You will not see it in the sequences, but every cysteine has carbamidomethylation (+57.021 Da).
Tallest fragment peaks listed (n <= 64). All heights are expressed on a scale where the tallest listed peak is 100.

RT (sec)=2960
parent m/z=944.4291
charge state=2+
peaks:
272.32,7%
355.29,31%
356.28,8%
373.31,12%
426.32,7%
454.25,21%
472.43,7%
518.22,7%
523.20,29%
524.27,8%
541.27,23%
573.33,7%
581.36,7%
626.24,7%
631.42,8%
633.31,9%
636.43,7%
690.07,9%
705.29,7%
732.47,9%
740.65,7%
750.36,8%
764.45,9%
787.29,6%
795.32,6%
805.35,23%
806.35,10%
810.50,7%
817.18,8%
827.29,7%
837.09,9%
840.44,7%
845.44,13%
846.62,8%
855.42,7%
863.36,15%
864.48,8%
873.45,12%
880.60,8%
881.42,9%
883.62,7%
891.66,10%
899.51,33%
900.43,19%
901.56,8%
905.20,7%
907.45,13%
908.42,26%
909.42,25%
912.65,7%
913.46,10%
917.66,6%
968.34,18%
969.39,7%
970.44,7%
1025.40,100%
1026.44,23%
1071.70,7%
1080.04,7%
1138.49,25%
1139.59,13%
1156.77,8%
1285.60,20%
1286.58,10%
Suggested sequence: VDSATEFLGYDATEGQGK
Assignment confidence: 99%
Other contenders: -
Mods: none
Formula: C81H122N20O32
Monoisotopic mass: 1886.8534 Da
Precursor error: -5.2 ppm
Source protein: Alanine--tRNA ligase (alaS, Q88EI8)
Protein positions: 450-467
Taxon: Pseudomonas putida
Measured neutral mass: 1886.844 Da
Peak annotations:
y10 1025.40
b4-H2O 355.29
y11 1138.49
y10 isotope 1026.44
y8 805.35
y12 1285.60
y9 968.34
b8 863.36
b8-H2O 845.44
y11 isotope 1139.59
y8 isotope 806.35
y12 isotope 1286.58
b7 750.36
b4-H2O isotope 356.28
b8-H2O isotope 846.62
b8 isotope 864.48
y9 isotope 969.39
y5 518.22
y8-H2O 787.29

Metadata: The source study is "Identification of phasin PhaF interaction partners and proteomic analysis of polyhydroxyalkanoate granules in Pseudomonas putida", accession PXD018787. Sampled organism(s): Pseudomonas putida KT2440. Sample conditions: strain: KT2440; material: PHA granules; medium: M63 nitrogen-limited minimal medium with 15 mM sodium octanoate; time: 24 hours; extract: sucrose gradient granule isolation. Cleaved with trypsin. Fragmentation: CID; instrument: LTQ Orbitrap Velos. MS2 resolution: low (0.5 m/z tolerance).